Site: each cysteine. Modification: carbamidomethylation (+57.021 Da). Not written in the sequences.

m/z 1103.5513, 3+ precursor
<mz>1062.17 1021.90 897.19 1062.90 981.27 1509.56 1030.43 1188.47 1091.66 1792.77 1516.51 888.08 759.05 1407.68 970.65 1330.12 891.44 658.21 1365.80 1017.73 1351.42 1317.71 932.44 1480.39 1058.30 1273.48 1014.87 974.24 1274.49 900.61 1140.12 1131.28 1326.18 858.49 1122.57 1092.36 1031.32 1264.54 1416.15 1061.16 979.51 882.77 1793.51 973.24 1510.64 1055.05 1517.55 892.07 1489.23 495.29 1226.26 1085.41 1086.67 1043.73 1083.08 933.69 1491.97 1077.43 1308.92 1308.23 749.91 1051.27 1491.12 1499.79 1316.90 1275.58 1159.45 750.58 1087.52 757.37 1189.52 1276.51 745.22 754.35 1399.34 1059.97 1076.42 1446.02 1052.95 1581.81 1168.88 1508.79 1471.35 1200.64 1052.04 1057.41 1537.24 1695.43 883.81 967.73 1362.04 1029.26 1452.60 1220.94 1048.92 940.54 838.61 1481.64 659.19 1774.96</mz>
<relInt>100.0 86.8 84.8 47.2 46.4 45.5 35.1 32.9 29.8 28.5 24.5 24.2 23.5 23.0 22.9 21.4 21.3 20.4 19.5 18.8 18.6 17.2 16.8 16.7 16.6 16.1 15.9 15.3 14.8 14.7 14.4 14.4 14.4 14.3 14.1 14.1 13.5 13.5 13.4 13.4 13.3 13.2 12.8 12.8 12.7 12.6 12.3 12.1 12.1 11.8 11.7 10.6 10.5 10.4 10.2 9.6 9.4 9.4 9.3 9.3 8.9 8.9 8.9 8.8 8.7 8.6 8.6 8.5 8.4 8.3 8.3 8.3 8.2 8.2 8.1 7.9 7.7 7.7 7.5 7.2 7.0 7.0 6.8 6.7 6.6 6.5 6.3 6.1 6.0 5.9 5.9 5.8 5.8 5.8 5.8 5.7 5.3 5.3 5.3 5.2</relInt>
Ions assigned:
495.29 → y4
658.21 → y5
757.37 → y6
858.49 → y7
973.24 → y8
1030.43 → y9
1188.47 → y11
1351.42 → y12
1452.60 → y13
1509.56 → y14
1792.77 → y17
897.19 → y17^2
932.44 → y18^2
1273.48 → y25^2
1330.12 → y26^2
1365.80 → y27^2
1416.15 → y28^2
891.44 → b8
759.05 → b15^2
900.61 → b18^2
979.51 → b20^2
1061.16 → b21^2
1140.12 → b23^2
1226.26 → b25^2
1326.18 → b27^2
1489.23 → b29^2
1200.64 → y24-H2O^2
970.65 → b20-H2O^2
1159.45 → b24-H2O^2
1537.24 → b30-H2O^2
659.19 → y5 M+1
1031.32 → y9 M+1
1189.52 → y11 M+1
1510.64 → y14 M+1
Interpretation: FTQTTAIKNTPAGNAPSVGTYSAGDTVYYNAK [very strong, 99%]
Theoretical neutral mass: 3307.5997 Da
Share of listed intensity explained: 40%
Cleavages seen: 18 of 31
From protein: Cell wall hydrolase/muramidase (acm2, F9URD9)
Position in protein: 651-682
Species: Lactiplantibacillus plantarum

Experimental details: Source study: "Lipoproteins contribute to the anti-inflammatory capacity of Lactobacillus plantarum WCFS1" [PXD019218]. The sample analysed here came from Lactiplantibacillus plantarum WCFS1. Sample conditions: strain: WCFS1; material: culture supernatant proteins; medium: chemically defined medium; extract: TCA precipitation, SDS-PAGE gel slices; genotype: lgt deletion mutant; fraction: gel slice 5. Digested with trypsin. Acquired on LTQ Orbitrap with CID. Fragment masses are of low resolution, good to about 0.5 m/z.